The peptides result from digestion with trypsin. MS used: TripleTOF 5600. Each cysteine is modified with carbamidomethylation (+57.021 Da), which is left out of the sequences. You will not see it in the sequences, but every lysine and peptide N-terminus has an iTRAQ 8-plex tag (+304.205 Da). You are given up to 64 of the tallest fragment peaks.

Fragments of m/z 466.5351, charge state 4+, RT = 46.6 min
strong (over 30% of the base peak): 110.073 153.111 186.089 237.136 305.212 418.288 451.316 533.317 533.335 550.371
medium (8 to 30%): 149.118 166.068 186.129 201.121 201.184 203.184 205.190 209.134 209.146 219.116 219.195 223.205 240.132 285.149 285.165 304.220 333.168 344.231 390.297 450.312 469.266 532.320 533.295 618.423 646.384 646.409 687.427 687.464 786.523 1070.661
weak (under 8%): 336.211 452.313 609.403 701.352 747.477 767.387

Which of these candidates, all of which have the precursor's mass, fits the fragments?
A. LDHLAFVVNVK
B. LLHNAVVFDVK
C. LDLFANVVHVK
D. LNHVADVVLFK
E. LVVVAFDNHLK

Answer: C
How many b and y ions match? 2 for A, 1 for B, 6 for C, 1 for D and 1 for E.

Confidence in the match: 98%
Interpreted peaks: immonium H 110.073, cleaved tag 305.212, y(3)(2+) 344.231, a(1) 390.297, y(1) 451.316, b(2) 533.317, a(3) 618.423, b(3) 646.409, y(4) 786.523, y(7) 1070.661